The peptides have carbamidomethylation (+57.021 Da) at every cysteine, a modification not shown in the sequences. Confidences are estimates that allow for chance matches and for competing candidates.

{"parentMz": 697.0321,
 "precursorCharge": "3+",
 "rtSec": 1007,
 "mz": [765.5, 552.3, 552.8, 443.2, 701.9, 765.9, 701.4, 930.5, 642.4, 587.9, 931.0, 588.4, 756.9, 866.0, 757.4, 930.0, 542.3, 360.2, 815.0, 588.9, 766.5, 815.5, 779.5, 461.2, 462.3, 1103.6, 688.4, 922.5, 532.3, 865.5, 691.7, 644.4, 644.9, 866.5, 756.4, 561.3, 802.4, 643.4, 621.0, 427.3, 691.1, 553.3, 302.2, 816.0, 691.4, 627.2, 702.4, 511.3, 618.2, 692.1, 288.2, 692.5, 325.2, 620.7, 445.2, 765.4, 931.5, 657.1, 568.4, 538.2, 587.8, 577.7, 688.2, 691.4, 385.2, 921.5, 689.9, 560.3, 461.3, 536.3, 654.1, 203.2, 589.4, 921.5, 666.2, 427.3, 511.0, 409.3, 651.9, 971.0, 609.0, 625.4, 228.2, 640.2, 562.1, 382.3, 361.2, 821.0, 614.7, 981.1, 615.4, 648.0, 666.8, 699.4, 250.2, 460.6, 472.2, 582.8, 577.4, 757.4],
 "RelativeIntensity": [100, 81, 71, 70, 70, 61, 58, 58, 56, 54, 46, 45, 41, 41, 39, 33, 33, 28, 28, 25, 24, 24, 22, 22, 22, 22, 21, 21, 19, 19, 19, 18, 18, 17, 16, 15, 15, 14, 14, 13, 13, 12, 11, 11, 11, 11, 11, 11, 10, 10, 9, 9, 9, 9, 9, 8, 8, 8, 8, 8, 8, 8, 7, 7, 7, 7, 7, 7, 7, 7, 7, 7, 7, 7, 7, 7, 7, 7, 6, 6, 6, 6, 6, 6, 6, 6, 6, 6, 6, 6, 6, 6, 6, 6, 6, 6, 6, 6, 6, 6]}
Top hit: MVETVQNLAPNLHPEQIR
Conf.: 0.99
Runners-up: n/a
Modified residues: none | Calculated monoisotopic mass: 2088.0786 Da | Mass error: -2.0 ppm | Share of listed intensity explained: 41% | Backbone bonds with an ion: 12 of 17 | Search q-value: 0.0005 | Stretches of unproven order: M1-V2, N11-L12, P14-Q16, I17-R18
Annotation: {"203.2": "a2+", "288.2": "y2+", "360.2": "b3+", "361.2": "b3+ 13C", "443.2": "b4-H2O+", "461.2": "b4+", "532.3": "a5+", "542.3": "b10++", "552.3": "y9++", "560.3": "b5+", "587.9": "y10++", "620.7": "y16+++", "625.4": "y5-NH3+", "642.4": "y5+", "643.4": "y5+ 13C", "644.4": "y11++", "688.4": "b6+", "691.1": "parent-H2O+++", "701.4": "y12++", "765.5": "y13++", "779.5": "y6+", "802.4": "b7+", "815.0": "y14++", "865.5": "y15++", "930.0": "y16++", "1103.6": "y9+"}

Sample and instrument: Species: Saccharomyces cerevisiae. Sample details: strain: BY4741; material: isolated vacuoles; genotype: vps35 deletion; time: stationary phase. Digestion protease: trypsin. Fragments were measured at unit resolution, so match them within 0.5 m/z.